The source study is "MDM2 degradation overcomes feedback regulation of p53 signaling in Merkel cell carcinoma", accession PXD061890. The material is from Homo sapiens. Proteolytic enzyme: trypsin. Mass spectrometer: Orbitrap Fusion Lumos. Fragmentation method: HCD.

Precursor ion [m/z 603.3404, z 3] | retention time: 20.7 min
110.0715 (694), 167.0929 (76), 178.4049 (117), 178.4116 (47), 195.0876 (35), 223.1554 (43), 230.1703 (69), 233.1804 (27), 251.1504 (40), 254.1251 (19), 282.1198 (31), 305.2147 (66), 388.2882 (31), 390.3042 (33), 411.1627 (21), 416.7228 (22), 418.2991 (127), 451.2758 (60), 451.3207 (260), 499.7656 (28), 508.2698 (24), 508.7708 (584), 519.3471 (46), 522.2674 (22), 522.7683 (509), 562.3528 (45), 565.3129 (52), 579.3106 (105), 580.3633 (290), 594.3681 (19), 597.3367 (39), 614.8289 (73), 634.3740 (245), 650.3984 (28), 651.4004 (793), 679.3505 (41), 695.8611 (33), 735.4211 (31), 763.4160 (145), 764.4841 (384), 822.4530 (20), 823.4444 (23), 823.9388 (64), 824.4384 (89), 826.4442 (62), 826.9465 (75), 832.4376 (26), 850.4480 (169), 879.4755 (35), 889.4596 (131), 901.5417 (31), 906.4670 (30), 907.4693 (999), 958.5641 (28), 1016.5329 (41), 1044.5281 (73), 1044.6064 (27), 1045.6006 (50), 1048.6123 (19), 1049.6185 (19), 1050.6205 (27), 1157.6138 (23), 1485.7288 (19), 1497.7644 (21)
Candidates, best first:
1) [+304.2071]-ITDESGHLAEK[+304.2071] | 0.99
Error: +1.2 ppm
Backbone bonds with an ion: 10 of 10
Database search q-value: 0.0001
Source protein: YLP motif-containing protein 1 (YLPM1, P49750)
Taxon: Homo sapiens
Order not fixed by the main ion series: none
Matched peaks:
110.0715 imm. H
167.0929 int. GH-CO
195.0876 int. GH
223.1554 int. HL-CO
251.1504 int. HL
282.1198 int. SGH
305.2147 intact tag
390.3042 a1
411.1627 int. ESGH
418.2991 b1
451.2758 y5^2
451.3207 y1
519.3471 b2
522.7683 b7^2
562.3528 y2-H2O
579.3106 b8^2
580.3633 y2
597.3367 prec-H2O^3
614.8289 b9^2
634.3740 b3
651.4004 y3
679.3505 b10^2
695.8611 y10^2
735.4211 a4
763.4160 b4
764.4841 y4
822.4530 a5
832.4376 b5-H2O
850.4480 b5
879.4755 a6
889.4596 b6-H2O
901.5417 y5
907.4693 b6
958.5641 y6
1016.5329 a7
1044.5281 b7
1045.6006 y7
1157.6138 b8